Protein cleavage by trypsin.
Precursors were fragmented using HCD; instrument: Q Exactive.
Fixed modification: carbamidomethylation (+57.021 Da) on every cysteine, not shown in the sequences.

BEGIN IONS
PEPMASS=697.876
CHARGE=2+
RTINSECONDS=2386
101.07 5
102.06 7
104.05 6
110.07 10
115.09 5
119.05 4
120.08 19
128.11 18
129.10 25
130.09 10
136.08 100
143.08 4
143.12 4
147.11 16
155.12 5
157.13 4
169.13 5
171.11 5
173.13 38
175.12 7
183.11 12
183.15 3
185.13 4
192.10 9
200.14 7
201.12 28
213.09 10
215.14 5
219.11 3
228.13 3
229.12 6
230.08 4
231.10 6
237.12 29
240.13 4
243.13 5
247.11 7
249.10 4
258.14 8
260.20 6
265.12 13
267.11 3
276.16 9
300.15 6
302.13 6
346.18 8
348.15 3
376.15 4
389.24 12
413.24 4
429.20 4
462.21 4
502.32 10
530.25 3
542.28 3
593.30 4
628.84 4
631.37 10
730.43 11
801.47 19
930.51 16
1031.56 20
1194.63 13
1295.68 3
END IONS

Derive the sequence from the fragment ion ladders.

The precursor is at m/z 697.876, its charge is 2+, and its neutral mass is 1393.737 Da.

y series, reading in from the C-terminus, initial value water plus a proton (19.018):
y1 147.11: +128.09 = K
y2 276.16: +129.05 = E
y3 389.24: +113.08 = L/I
y4 502.32: +113.08 = L/I
y5 631.37: +129.05 = E
y6 730.43: +99.06 = V
y7 801.47: +71.04 = A
y8 930.51: +129.04 = E
y9 1031.56: +101.05 = T
y10 1194.63: +163.07 = Y
y11 1295.68: +101.05 = T
End of the y ladder to MH+: 99.06 = V

For the matched peptide, VTYTEAVEILEK, the calculated mass is 1393.734 Da. Telling L from I takes more than these masses.

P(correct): 99%
Annotated peaks:
immonium Y: 136.08
a2: 173.13
int TY-CO: 237.12
b2: 201.12
y1-H2O: 129.10
y9: 1031.56
y7: 801.47
y1: 147.11
y8: 930.51
int TY: 265.12
y10: 1194.63
y3: 389.24
b2-H2O: 183.11
y6: 730.43
int TE-H2O: 213.09
y1-NH3: 130.09
y4: 502.32
y5: 631.37
y2: 276.16
y2-H2O: 258.14
b3-H2O: 346.18
int TY-H2O: 247.11
immonium E: 102.06
int EAV: 300.15
int VE: 229.12
int TE: 231.10
int TEA: 302.13
int EI: 243.13
int AV: 171.11
int EI-CO: 215.14
int AV-CO: 143.12
int AVEI: 413.24
int EAVE: 429.20
y11: 1295.68